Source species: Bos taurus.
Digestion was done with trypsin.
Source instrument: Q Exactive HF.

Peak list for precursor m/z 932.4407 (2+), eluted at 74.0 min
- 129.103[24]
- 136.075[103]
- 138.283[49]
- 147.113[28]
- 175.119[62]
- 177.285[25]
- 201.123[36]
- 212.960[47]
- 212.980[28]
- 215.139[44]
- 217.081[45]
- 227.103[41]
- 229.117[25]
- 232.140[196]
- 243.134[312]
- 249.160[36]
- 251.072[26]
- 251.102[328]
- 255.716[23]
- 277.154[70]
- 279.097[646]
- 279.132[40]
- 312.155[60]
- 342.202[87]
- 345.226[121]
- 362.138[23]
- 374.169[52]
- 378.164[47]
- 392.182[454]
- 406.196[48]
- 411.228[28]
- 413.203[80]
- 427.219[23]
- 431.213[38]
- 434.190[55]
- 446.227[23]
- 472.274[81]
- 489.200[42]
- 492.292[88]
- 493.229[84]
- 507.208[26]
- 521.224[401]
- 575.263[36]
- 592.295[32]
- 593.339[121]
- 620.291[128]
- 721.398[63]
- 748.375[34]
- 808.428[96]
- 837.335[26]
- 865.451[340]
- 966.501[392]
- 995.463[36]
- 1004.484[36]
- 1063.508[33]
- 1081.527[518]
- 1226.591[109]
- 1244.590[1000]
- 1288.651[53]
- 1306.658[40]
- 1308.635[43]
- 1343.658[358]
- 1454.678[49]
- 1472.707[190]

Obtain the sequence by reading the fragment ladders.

From precursor m/z 932.4407 and charge 2+, the neutral mass comes to 1862.867 Da.

The y ladder begins at 19.018 (water plus a proton) and is read from the C-terminus:
y1 175.119: +156.101 = R
y2 232.140: +57.021 = G
y3 345.226: +113.086 = L/I
y4 492.292: +147.066 = F
y5 593.339: +101.047 = T
y6 721.398: +128.059 = Q
y7 808.428: +87.030 = S
y8 865.451: +57.023 = G
y9 966.501: +101.050 = T
y10 1081.527: +115.026 = D
y11 1244.590: +163.063 = Y
y12 1343.658: +99.068 = V
y13 1472.707: +129.049 = E
The last y ion falls 391.17 short of MH+, which corresponds to an unassigned stretch

With a proton (1.007) as the starting point, the b ladder from the N-terminus reads:
b2 279.097: +278.090 = a mass that would fit D + Y, or F + M, or M + M(+15.99)
b3 392.182: +113.085 = L/I
b4 521.224: +129.042 = E
b5 620.291: +99.067 = V

These singly charged ions give only part of the sequence: (278.090 Da)LEVYDTGSQTFLGR. Any L could be I.

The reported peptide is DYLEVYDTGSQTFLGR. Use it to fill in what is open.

DY accounts for the 278.090 gap (calc. 278.090).
Whole peptide: calculated 1862.869 Da, measured 1862.867.

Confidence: confident
Fragment assignments:
imm Y	136.08
y(1)	175.12
internal EV-28	201.12
internal LE-28	215.14
internal DT	217.08
internal EV	229.12
y(2)	232.14
internal LE	243.13
internal YL-28	249.16
a(2)	251.10
internal YL	277.15
b(2)	279.10
internal LEV	342.20
y(3)	345.23
b(3)-18	374.17
internal VYD	378.16
b(3)	392.18
internal YLE	406.20
y(4)	492.29
a(4)	493.23
internal EVYD	507.21
b(4)	521.22
a(5)	592.30
y(5)	593.34
b(5)	620.29
y(6)	721.40
y(7)	808.43
y(8)	865.45
y(9)	966.50
y(10)-18	1063.51
y(10)	1081.53
y(11)	1244.59
y(12)	1343.66
y(13)-18	1454.68
y(13)	1472.71